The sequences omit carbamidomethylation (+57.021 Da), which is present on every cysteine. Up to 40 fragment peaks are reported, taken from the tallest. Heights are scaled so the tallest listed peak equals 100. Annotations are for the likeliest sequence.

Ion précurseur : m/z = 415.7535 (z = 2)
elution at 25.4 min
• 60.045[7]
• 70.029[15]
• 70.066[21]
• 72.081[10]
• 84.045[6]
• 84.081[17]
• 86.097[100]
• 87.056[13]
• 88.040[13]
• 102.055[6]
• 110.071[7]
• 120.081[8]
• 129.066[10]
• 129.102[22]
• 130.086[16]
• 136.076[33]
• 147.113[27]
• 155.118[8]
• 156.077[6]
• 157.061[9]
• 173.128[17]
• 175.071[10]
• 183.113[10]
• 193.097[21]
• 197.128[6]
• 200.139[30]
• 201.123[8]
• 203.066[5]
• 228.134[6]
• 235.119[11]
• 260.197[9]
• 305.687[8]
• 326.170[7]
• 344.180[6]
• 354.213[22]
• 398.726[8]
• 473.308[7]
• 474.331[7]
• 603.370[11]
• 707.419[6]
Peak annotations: 147.113 = y1; 260.197 = y2; 474.331 = y4; 603.370 = y5; 228.134 = b2; 129.102 = y1-H2O; 130.086 = y1-NH3; 87.056 = a1; 200.139 = a2; 326.170 = int LET-H2O; 344.180 = int LET; 84.045 = immonium E-H2O; 84.081 = immonium K-NH3; 86.097 = immonium L/I; 102.055 = immonium E
Putative IDs:
1. NLETLIK	very strong, 98%
Modified residues: none
Chemical formula: C37H67N9O12
Share of listed intensity explained: 50%
Cleavages seen: 4 of 6
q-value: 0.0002
Taxon: Roseburia intestinalis
Precursor neutral mass: 829.492 Da
Order not shown by the fragments: N1-L2, T4-L5

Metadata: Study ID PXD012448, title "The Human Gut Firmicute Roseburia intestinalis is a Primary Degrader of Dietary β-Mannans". Derived from Roseburia intestinalis L1-82. Sample conditions: strain: L1-82; genome: PRJNA30005; medium: YCFA with 0.5% glucose; time: mid-exponential phase. Proteins were subjected to digestion with trypsin. Measured on Q Exactive (HCD).